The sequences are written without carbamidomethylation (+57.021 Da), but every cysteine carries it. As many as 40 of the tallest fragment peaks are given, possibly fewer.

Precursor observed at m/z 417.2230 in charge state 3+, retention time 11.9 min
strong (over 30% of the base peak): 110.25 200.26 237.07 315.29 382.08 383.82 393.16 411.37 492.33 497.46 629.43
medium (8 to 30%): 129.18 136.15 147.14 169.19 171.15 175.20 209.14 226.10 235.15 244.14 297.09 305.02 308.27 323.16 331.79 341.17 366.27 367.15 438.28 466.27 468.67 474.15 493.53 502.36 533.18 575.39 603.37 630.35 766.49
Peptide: QGAGAVHHVAFR
Match confidence: 0.99
Alternative assignments: none close
Precursor error: -0.3 ppm
Share of listed intensity explained: 58%
Bonds covered: 7 of 11
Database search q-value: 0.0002
Order not fixed by the main ion series: Q1-G2, G4-V6, A10-F11
Identified fragments:
Imm-H 110.25
b2-NH3 169.19
y1 175.20
y5^2 315.29
b5-H2O 367.15
y6^2 383.82
y3 393.16
parent-H2O^3 411.37
b6-H2O 466.27
y4 492.33
y4 M+1 493.53
y9^2 497.46
y10^2 533.18
b7-H2O 603.37
y5 629.43
y5 M+1 630.35
y6 766.49

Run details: The biological material was derived from Methylorubrum extorquens PA1. Sample details: strain: PA1; material: bacterial cells. Protease used: trypsin. Recorded with HCD fragmentation (instrument: Orbitrap Fusion). Fragments were measured at unit resolution, so match them within 0.5 m/z.